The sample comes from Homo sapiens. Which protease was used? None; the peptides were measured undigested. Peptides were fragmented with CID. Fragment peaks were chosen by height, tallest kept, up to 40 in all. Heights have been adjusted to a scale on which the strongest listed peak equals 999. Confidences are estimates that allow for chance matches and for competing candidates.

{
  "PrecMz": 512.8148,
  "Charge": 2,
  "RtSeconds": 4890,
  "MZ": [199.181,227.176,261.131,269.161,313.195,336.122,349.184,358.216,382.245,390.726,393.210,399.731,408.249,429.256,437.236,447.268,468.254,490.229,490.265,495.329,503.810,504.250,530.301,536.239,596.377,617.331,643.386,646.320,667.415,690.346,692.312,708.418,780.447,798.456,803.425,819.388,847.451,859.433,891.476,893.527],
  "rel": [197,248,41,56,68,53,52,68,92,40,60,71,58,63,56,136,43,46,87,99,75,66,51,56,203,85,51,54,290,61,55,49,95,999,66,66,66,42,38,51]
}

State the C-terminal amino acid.
Residue: leucine or isoleucine (L/I).

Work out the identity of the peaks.
y2 +HL	269.161
y3 +L	382.245
y4 +I	495.329
y5 +T	596.377
y6 +A	667.415
y7 +M	798.456
y7^2	399.731
b2 +LL	227.176
b3 +M	358.216
b4 +A	429.256
b5 +T	530.301
b6 +I	643.386
b8 +LH	893.527
b8^2	447.268
y7-H2O	780.447
y7-H2O^2	390.726
a2	199.181
p-H2O^2	503.810

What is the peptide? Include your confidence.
{"LLMATILHL": 0.99}

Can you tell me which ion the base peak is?
m/z 798.456 is due to y7, that is, the last 7 residues (MATILHL), charge 1+.

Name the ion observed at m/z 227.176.
The ion observed at m/z 227.176 is b2. It represents the first 2 residues (LL), charge 1+.

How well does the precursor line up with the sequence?
The calculated m/z comes out at 512.8148, for an error of 0.0 ppm.

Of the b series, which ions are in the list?
b2, b3, b4, b5, b6 and b8.